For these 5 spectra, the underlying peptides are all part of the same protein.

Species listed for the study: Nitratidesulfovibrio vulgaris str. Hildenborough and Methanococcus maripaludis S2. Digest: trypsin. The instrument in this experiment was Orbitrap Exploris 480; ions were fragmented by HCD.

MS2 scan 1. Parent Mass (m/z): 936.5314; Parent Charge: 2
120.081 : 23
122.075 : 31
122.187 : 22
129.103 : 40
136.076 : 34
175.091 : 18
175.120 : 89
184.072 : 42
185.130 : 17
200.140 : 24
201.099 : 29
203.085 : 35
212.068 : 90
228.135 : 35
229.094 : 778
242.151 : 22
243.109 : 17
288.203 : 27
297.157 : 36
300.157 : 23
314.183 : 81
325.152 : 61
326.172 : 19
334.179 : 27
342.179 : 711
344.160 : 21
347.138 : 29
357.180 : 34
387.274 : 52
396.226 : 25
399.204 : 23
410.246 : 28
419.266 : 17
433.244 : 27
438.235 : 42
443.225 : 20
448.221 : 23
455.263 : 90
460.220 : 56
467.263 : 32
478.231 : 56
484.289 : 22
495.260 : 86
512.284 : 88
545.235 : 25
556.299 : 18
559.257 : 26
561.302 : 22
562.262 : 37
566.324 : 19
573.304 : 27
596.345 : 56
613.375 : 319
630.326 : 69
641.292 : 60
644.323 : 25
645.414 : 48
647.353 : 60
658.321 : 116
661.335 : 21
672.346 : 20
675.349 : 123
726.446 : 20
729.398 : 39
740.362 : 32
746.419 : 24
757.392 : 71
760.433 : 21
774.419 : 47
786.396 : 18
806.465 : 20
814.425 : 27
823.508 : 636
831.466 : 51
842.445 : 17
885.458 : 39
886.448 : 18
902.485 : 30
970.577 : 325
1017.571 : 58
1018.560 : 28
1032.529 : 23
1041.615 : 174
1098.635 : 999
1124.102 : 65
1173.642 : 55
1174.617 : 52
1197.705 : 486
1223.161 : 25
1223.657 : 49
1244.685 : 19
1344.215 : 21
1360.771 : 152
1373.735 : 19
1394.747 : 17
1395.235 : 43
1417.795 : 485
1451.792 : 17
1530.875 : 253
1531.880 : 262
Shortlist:
1. NNILGYVGAFPIPEVIR 0.99
Matched peaks: y(10) at 1098.635, b(2) at 229.094, b(3) at 342.179, y(7) at 823.508, y(11) at 1197.705, y(13) at 1417.795, y(8) at 970.577, y(5) at 613.375, y(14) isotope at 1531.880, y(14) at 1530.875, y(9) at 1041.615, y(12) at 1360.771, b(6) at 675.349, b(6)-NH3 at 658.321, b(2)-NH3 at 212.068, b(4) at 455.263, y(1) at 175.120, b(5) at 512.284, b(5)-NH3 at 495.260, a(3) at 314.183, b(7)-NH3 at 757.392, b(3)-NH3 at 325.152, a(6) at 647.353, y(5)-NH3 at 596.345, y(3) at 387.274, b(7) at 774.419, b(4)-NH3 at 438.235, b(9)-NH3 at 885.458, int. NI at 228.135, Y immonium at 136.076, b(9) at 902.485, a(2) at 201.099, y(2) at 288.203, int. LGYV at 433.244, int. LGY at 334.179, a(7) at 746.419, int. NI-CO at 200.140, F immonium at 120.081, b(10)-NH3 at 1032.529, a(5) at 484.289, int. PEV at 326.172

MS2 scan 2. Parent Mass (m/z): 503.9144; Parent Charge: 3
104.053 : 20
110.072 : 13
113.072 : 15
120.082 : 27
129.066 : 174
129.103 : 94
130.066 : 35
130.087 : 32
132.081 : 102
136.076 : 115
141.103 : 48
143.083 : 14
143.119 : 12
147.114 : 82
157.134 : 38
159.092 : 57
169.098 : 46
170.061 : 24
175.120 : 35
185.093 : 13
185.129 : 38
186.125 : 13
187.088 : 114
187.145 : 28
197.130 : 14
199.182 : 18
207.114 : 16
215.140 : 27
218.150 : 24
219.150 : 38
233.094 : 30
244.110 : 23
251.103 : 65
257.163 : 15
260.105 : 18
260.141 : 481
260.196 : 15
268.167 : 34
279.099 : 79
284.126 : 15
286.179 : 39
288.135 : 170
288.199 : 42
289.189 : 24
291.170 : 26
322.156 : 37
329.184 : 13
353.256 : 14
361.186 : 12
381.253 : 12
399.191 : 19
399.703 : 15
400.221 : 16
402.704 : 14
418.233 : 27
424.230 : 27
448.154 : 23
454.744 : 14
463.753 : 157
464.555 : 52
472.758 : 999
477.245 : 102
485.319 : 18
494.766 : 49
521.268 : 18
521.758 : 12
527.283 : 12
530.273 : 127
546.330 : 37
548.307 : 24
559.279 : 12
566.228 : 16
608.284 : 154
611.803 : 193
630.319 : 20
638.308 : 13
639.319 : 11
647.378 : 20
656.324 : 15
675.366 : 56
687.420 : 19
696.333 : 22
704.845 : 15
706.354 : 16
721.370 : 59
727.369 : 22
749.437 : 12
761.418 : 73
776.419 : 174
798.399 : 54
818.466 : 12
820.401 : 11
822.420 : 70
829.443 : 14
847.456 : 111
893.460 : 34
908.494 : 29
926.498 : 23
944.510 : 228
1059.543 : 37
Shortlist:
1. TWYDPATEKEAAK 0.99
Matched peaks: y(9)²⁺ at 472.758, a(2) at 260.141, y(9) at 944.510, y(11)²⁺ at 611.803, y(7) at 776.419, b(2) at 288.135, y(9)-H2O²⁺ at 463.753, y(10)²⁺ at 530.273, Y immonium at 136.076, y(8) at 847.456, y(1)-H2O at 129.103, y(1) at 147.114, int. YD at 279.099, int. YD-CO at 251.103, W immonium at 159.092, y(6) at 675.366, int. PA-CO at 141.103, int. PA at 169.098, y(5) at 546.330, y(10) at 1059.543, y(1)-NH3 at 130.087, y(8)²⁺ at 424.230, y(4) at 418.233, y(3) at 289.189, y(2) at 218.150, y(9)-H2O at 926.498, y(12)-NH3²⁺ at 696.333, int. PATE at 399.191, y(10)-H2O²⁺ at 521.268, y(4)-H2O at 400.221, b(4) at 566.228, y(12)²⁺ at 704.845, int. PATEKE at 656.324, int. DPA at 284.126, int. AA at 143.083, y(8)-H2O at 829.443, y(6)-H2O²⁺ at 329.184, y(10)-NH3²⁺ at 521.758, int. PATEK at 527.283

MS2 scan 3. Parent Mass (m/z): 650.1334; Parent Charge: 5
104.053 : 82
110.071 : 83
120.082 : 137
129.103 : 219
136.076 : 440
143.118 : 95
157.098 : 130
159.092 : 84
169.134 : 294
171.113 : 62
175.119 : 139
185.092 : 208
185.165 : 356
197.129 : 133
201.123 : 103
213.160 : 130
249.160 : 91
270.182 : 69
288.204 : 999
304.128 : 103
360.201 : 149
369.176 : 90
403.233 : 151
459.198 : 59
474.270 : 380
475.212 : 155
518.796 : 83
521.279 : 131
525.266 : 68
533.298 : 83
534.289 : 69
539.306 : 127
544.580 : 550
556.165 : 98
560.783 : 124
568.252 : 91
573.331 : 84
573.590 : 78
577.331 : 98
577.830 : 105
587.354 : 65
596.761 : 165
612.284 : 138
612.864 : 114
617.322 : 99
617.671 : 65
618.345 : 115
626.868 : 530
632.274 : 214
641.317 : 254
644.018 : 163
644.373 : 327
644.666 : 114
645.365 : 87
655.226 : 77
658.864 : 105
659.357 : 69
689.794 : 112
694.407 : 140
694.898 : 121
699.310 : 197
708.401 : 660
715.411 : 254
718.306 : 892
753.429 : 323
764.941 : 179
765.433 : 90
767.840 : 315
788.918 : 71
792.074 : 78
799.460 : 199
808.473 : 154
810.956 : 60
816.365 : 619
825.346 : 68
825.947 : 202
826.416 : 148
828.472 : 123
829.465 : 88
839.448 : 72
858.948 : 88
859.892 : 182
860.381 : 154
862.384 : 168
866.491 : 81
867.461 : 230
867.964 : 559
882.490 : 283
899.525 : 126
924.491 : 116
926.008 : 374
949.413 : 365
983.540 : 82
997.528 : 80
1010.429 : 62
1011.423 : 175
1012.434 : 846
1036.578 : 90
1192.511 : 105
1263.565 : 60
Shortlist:
1. AGEDKKLQIGLVYISPVGDAGWSYSHDQGR 0.99
Matched peaks: y(13)²⁺ at 718.306, b(13)²⁺ at 708.401, y(15)²⁺ at 816.365, y(15)³⁺ at 544.580, b(12)²⁺ at 626.868, Y immonium at 136.076, y(8) at 949.413, int. LV-CO at 185.165, y(14)²⁺ at 767.840, int. PV-CO at 169.134, int. VG-CO at 129.103, y(11)²⁺ at 632.274, int. SP at 185.092, b(15)-H2O²⁺ at 799.460, y(6) at 699.310, y(16)²⁺ at 859.892, b(14)²⁺ at 764.941, y(7) at 862.384, y(10)²⁺ at 596.761, y(8)²⁺ at 475.212, y(3) at 360.201, y(1) at 175.119, y(5) at 612.284, int. PV at 197.129, int. VG at 157.098, int. LV at 213.160, b(15)³⁺ at 539.306, y(12)²⁺ at 689.794, b(11)²⁺ isotope at 577.830, y(10) at 1192.511, int. IS at 201.123, b(11)²⁺ at 577.331, int. IG-CO at 143.118, y(9)²⁺ at 568.252, int. PVGD at 369.176, W immonium at 159.092, H immonium at 110.071, y(16)³⁺ at 573.590, int. GLV at 270.182, int. IG at 171.113, y(11) at 1263.565

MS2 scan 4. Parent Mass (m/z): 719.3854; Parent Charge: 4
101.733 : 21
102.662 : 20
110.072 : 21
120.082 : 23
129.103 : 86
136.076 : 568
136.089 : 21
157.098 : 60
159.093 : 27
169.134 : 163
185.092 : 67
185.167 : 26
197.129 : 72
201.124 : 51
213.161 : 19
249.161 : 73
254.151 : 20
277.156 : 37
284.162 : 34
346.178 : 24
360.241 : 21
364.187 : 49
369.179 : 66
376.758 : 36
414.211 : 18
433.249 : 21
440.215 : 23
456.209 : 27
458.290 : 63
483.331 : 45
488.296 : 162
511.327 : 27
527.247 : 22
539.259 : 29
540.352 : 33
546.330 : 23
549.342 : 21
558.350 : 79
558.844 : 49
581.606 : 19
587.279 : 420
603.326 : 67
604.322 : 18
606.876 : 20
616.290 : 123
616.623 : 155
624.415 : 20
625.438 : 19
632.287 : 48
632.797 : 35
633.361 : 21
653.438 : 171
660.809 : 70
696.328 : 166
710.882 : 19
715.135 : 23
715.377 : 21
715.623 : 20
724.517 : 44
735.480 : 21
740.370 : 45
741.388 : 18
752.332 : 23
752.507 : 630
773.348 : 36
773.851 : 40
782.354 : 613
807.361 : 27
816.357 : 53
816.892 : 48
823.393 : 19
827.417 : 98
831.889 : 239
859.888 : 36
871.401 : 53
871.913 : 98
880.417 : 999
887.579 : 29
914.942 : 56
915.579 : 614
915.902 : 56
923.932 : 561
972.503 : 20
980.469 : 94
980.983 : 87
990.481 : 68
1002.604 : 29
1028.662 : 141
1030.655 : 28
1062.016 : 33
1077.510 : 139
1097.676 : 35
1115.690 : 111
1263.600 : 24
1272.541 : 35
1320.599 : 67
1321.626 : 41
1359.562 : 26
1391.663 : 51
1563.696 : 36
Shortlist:
1. KLQIGLVYISPVGDAGWSYSHDQGRK 0.99
Matched peaks: y(16)²⁺ at 880.417, b(7) at 752.507, b(8) at 915.579, y(14)²⁺ at 782.354, Y immonium at 136.076, y(17)²⁺ at 923.932, y(16)³⁺ at 587.279, y(15)²⁺ at 831.889, b(6) at 653.438, y(12)²⁺ at 696.328, int. PV-CO at 169.134, y(4) at 488.296, y(17)³⁺ isotope at 616.623, b(9) at 1028.662, y(9) at 1077.510, y(17)³⁺ at 616.290, b(10) at 1115.690, y(7) at 827.417, y(16)-NH3²⁺ at 871.913, y(18)²⁺ at 980.469, y(1)-H2O at 129.103, b(10)²⁺ at 558.350, int. YI-CO at 249.161, int. PV at 197.129, y(11)²⁺ at 660.809, y(8) at 990.481, int. SP at 185.092, y(11) at 1320.599, y(5) at 603.326, int. PVGD at 369.179, b(8)²⁺ at 458.290, int. VG at 157.098, y(16)-H2O²⁺ at 871.401, int. IS at 201.124, y(12) at 1391.663, int. YIS at 364.187, b(4) at 483.331, a(7) at 724.517, y(14)-NH3²⁺ at 773.851, int. YI at 277.156, y(14) at 1563.696, y(14)-H2O²⁺ at 773.348, b(7)²⁺ at 376.758, b(10)-H2O at 1097.676, int. SPV at 284.162, b(5) at 540.352, y(19)²⁺ at 1062.016, y(9)²⁺ at 539.259, a(8) at 887.579, W immonium at 159.093, int. LV-CO at 185.167, y(10) at 1263.600, int. YIS-H2O at 346.178, precursor-NH3⁴⁺ at 715.135, int. PVGDA at 440.215, y(3) at 360.241, int. GLVY at 433.249, b(7)-NH3 at 735.480, H immonium at 110.072, b(10)-H2O²⁺ at 549.342, int. PVG at 254.151, b(11)²⁺ at 606.876, int. LV at 213.161, a(6) at 625.438, y(7)²⁺ at 414.211

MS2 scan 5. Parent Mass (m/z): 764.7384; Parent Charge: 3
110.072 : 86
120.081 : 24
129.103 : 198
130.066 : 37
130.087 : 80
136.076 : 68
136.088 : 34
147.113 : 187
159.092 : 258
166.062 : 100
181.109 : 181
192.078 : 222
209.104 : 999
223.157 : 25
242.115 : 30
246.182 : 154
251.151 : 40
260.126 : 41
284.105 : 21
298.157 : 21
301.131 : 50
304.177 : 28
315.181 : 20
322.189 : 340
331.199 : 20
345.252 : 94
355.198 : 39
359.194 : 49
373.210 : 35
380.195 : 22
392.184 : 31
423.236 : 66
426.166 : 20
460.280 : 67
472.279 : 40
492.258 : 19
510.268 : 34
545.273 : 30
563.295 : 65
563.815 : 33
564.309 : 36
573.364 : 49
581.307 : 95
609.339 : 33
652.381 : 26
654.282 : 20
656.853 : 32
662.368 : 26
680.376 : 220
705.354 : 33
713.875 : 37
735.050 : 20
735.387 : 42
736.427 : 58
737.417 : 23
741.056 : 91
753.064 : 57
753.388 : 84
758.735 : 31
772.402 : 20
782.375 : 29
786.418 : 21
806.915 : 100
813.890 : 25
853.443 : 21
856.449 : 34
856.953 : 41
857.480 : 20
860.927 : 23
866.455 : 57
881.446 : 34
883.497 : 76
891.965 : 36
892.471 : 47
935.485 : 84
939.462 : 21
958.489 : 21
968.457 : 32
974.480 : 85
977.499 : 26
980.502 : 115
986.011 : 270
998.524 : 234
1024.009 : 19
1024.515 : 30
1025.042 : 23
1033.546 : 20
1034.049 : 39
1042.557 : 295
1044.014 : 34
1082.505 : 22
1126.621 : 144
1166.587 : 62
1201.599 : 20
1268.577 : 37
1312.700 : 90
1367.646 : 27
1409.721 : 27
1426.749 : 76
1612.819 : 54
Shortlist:
1. AHLTSAVWNWKDFYLDVVK 0.99
Matched peaks: b(2) at 209.104, b(3) at 322.189, y(17)²⁺ at 1042.557, y(16)²⁺ at 986.011, W immonium at 159.092, y(8) at 998.524, b(7) at 680.376, y(1)-H2O at 129.103, y(1) at 147.113, a(2) at 181.109, y(2) at 246.182, y(9) at 1126.621, b(9) at 980.502, y(12)²⁺ at 806.915, b(6) at 581.307, y(3) at 345.252, y(18)³⁺ at 741.056, y(10) at 1312.700, H immonium at 110.072, b(16)²⁺ at 974.480, y(15)²⁺ at 935.485, y(1)-NH3 at 130.087, y(11) at 1426.749, y(7) at 883.497, Y immonium at 136.076, y(4) at 460.280, b(4) at 423.236, b(6)-H2O at 563.295, b(10) at 1166.587, y(6) at 736.427, b(8) at 866.455, y(12) at 1612.819, int. WN at 301.131, int. TSAV at 359.194, y(5) at 573.364, y(14)²⁺ isotope at 892.471, int. TSA at 260.126, y(13)²⁺ isotope at 856.953, int. HL at 251.151, y(17)-H2O²⁺ isotope at 1034.049, y(11)²⁺ at 713.875, y(14)²⁺ at 891.965, int. LTSA at 373.210, y(13)²⁺ at 856.449, b(5) at 510.268, y(9)²⁺ at 563.815, b(12)²⁺ at 705.354, y(10)²⁺ at 656.853, precursor-H2O³⁺ at 758.735, int. YLD at 392.184, int. TSA-H2O at 242.115, b(17)²⁺ isotope at 1024.515, b(3)-H2O at 304.177, y(16)-NH3²⁺ at 977.499, a(7) at 652.381, b(7)-H2O at 662.368, int. HL-CO at 223.157, F immonium at 120.081, int. WK at 315.181, int. DFY at 426.166, y(17)-H2O²⁺ at 1033.546, b(5)-H2O at 492.258, b(17)²⁺ at 1024.009

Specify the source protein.
Membrane protein, Bmp family (DVU_1067, Q72D62, Nitratidesulfovibrio vulgaris).

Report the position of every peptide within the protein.
AGEDKKLQIGLVYISPVGDAGWSYSHDQGR (49-78), KLQIGLVYISPVGDAGWSYSHDQGRK (54-79), NNILGYVGAFPIPEVIR (175-191), TWYDPATEKEAAK (216-228), AHLTSAVWNWKDFYLDVVK (272-290).

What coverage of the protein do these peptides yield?
Covered: 80 of 382 residues = 21%.